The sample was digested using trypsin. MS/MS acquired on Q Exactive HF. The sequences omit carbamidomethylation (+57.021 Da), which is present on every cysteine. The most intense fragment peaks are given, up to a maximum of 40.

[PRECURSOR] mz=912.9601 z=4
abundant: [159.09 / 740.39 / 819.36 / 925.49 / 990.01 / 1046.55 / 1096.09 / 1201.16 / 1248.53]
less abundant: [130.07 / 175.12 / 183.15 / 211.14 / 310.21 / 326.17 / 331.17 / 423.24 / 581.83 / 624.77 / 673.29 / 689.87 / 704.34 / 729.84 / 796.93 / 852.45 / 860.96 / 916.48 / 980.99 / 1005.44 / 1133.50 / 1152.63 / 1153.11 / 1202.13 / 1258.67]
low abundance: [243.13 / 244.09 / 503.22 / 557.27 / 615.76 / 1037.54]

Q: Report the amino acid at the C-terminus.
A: Arginine, i.e. R.

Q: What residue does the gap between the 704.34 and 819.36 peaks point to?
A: Subtraction gives 115.02, which matches the residue mass of aspartate (D) (115.03).

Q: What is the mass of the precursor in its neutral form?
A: From (m/z − 1.00728) × 4 we get 3647.811 Da.

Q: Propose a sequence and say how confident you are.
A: SSRPEFDWQDPLVLEEQLTTDEILIRDTFR - 0.99

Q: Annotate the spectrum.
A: 159.09 Imm-W; 175.12 y(1); 183.15 internal PL-CO; 211.14 internal PL; 243.13 internal LE; 244.09 internal QD; 310.21 internal PLV; 326.17 internal DPL; 331.17 b(3); 423.24 y(3); 503.22 b(8)++; 557.27 b(5); 581.83 y(9)++; 615.76 b(10)-H2O++; 624.77 b(10)++; 673.29 b(11)++; 689.87 y(11)++; 704.34 b(6); 729.84 b(12)++; 740.39 y(12)++; 796.93 y(13)++; 819.36 b(7); 852.45 y(14)-NH3++; 860.96 y(14)++; 916.48 y(15)-H2O++; 925.49 y(15)++; 980.99 y(16)-H2O++; 990.01 y(16)++; 1005.44 b(8); 1037.54 y(17)-H2O++; 1046.55 y(17)++; 1096.09 y(18)++; 1133.50 b(9); 1152.63 y(19)++; 1201.16 y(20)++; 1248.53 b(10); 1258.67 y(21)++

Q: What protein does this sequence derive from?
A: Glutaryl-CoA dehydrogenase, mitochondrial (GCDH, Q92947), residues 43 to 72.

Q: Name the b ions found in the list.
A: b3, b5, b6, b7, b8, b9, b10, b11 and b12.

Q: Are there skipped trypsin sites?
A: Yes, 1: after R26.